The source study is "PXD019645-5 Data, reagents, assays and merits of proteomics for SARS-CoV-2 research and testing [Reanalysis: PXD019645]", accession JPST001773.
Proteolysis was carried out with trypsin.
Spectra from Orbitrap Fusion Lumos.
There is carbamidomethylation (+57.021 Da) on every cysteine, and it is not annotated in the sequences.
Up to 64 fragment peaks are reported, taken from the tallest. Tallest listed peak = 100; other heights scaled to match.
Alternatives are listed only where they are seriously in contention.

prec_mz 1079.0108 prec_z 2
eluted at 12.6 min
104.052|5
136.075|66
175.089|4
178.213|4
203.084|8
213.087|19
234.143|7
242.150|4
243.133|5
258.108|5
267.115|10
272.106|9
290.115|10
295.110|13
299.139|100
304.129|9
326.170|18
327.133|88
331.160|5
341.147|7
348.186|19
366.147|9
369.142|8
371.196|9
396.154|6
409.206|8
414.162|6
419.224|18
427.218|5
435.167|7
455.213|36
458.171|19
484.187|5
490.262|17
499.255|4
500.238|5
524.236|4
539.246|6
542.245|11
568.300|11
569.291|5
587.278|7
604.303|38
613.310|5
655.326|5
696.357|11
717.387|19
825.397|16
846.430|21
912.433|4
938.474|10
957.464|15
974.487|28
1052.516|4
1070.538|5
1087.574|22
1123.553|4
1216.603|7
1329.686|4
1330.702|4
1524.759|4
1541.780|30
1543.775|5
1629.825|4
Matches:
#1 YYMASPDLEIQEINAANSK (prob. 0.99)
Theoretical neutral mass: 2156.0096 Da; Precursor mass error: -1.2 ppm; Matched intensity: 81%; Observed mass: 2156.007 Da; Residues whose order the peaks leave open: A4-S5, P6-D7, S18-K19
Ion assignments:
104.052 imm. M
136.075 imm. Y
175.089 int MA-CO
203.084 int MA
213.087 int PD
234.143 y2
242.150 int IQ
243.133 int LE
258.108 int QE
267.115 int YM-CO
272.106 int MAS-H2O
290.115 int MAS
295.110 int YM
299.139 a2
326.170 int PDL
327.133 b2
331.160 y3-NH3
348.186 y3
366.147 int YMA
419.224 y4
455.213 int PDLE
458.171 b3
490.262 y5
568.300 int PDLEI
587.278 y6-NH3
604.303 y6
696.357 int PDLEIQ
717.387 y7
846.430 y8
957.464 y9-NH3
974.487 y9
1070.538 y10-NH3
1087.574 y10
1216.603 y11
1329.686 y12
1524.759 y14-NH3
1541.780 y14